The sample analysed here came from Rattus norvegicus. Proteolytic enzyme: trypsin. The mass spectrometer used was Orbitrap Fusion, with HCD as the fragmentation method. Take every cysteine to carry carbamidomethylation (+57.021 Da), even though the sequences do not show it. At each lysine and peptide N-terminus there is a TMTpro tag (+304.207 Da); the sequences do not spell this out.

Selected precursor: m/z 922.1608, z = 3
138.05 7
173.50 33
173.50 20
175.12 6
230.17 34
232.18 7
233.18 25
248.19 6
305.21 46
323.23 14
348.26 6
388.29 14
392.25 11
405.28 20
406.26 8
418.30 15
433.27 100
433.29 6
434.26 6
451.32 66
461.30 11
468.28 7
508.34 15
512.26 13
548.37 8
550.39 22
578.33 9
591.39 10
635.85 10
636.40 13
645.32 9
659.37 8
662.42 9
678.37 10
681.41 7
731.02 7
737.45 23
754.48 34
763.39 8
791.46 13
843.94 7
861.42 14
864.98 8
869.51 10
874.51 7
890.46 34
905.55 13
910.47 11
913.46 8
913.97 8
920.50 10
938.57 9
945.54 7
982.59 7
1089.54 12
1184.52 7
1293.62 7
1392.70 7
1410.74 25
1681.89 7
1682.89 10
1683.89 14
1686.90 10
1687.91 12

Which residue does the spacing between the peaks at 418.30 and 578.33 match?
The difference is 160.03, which corresponds to cysteine (C) with carbamidomethylation, residue mass 160.03.

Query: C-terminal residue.
Lysine [K].

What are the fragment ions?
- tag ion, 305.21
- b1, 418.30
- y1, 451.32
- y2, 508.34
- b2, 578.33
- b8^2, 635.85
- y3, 636.40
- y4, 737.45
- b11-H2O^2, 763.39
- y5, 874.51
- b5, 905.55
- b13^2, 910.47
- y6, 945.54

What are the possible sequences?
LCLTLHNNEGSYLAHTQGK
How sure: 0.99

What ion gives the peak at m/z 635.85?
Ion b8^2 is the peak at m/z 635.85: the first 8 residues (LCLTLHNN), charge 2+.

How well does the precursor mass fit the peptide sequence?
m/z (calc) = 922.1614; error = -0.6 ppm.